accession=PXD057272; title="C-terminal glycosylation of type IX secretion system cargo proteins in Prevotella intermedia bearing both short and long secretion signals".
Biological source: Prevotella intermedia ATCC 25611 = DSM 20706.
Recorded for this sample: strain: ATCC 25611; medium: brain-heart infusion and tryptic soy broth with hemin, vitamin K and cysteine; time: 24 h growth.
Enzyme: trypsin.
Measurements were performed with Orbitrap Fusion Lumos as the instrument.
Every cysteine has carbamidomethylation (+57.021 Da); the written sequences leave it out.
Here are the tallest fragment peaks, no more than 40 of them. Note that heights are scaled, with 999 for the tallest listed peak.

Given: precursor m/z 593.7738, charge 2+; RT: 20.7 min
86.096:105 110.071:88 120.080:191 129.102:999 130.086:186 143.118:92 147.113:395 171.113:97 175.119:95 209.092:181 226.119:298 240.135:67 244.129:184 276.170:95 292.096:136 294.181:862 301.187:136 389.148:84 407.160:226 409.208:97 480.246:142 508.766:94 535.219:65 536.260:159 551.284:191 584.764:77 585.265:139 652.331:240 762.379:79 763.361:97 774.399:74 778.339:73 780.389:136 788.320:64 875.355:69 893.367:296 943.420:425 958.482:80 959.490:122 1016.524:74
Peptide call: DKM(diox)QTAADFK
P(correct): 0.90
Also possible: none close
Mods: dioxidation on M3
Elemental formula: C49H79N13O19S
Calculated mass: 1185.5336 Da
Precursor mass error: -0.5 ppm
Backbone bonds with an ion: 9 of 9
Measured neutral mass: 1185.533 Da
Fragment annotation:
120.080 → imm(F)
129.102 → y1-H2O
130.086 → y1-NH3
147.113 → y1
226.119 → b2-H2O
244.129 → b2
276.170 → y2-H2O
292.096 → internal-M(diox)Q
294.181 → y2
389.148 → b3-H2O
407.160 → b3
409.208 → y3
480.246 → y4
535.219 → b4
536.260 → y9++
551.284 → y5
584.764 → parent-H2O++
585.265 → parent-NH3++
652.331 → y6
762.379 → y7-H2O
763.361 → y7-NH3
778.339 → b7
780.389 → y7
875.355 → b8-H2O
893.367 → b8
943.420 → y8